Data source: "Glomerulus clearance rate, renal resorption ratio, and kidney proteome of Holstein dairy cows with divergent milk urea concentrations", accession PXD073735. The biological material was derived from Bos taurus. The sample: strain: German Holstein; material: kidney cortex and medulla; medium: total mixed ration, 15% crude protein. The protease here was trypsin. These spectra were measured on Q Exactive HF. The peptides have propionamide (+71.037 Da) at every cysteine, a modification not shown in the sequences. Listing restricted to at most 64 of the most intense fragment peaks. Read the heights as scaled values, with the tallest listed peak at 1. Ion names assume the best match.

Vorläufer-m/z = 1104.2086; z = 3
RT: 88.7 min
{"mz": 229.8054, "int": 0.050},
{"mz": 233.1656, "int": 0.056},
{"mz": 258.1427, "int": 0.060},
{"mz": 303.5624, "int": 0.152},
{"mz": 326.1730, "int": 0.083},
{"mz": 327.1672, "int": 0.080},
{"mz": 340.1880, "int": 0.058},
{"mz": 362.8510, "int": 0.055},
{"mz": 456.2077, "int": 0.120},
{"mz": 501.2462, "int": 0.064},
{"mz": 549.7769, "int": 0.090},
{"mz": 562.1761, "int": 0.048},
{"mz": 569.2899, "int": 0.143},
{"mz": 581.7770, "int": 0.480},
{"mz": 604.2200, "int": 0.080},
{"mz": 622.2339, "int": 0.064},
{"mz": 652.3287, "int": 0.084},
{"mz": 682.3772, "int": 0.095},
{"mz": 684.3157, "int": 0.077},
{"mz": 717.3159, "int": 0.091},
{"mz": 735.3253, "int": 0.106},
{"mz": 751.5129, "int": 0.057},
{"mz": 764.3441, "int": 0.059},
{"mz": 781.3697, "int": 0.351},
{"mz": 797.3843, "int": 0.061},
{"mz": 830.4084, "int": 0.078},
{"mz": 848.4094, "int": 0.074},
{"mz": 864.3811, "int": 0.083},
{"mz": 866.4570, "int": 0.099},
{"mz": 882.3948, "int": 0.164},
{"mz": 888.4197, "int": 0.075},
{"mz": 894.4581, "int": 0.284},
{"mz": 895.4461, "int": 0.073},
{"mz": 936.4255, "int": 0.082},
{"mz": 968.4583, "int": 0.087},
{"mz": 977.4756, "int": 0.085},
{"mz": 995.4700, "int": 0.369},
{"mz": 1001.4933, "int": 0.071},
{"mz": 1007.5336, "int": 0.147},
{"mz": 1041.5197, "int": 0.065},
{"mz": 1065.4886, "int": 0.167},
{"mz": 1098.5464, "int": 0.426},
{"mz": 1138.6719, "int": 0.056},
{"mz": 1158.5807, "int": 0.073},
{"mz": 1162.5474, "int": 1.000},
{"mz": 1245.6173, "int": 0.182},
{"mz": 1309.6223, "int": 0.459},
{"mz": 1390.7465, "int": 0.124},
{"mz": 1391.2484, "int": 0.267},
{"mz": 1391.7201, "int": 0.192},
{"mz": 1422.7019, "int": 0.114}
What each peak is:
968.46,y8
1065.49,y9
1162.55,y10
581.78,y10 2+
1309.62,y11
1422.70,y12
1158.58,y20 2+
735.33,b6
882.39,b7
995.47,b8
258.14,y2-H2O
1001.49,y9-CH4SO
549.78,y10-CH4SO 2+
1245.62,y11-CH4SO
888.42,y15-NH3 2+
717.32,b6-H2O
864.38,b7-H2O
977.48,b8-H2O
233.17,a2
1098.55,p-NH3 3+
326.17,int. PLD
327.17,int. PTQ
340.19,int. PEL
456.21,int. PTQE
569.29,int. PTQEL
652.33,int. PLDPTQ
682.38,int. PTQELI
Leading candidate: LFSEEEFLPLDPTQELIFPPELM[Oxidation]TMAEK (confidence 55%); alternatively LFSEEEFLPLDPTQELIFPPELMTM[Oxidation]AEK (confidence 35%)
These differ only in where the modification sits.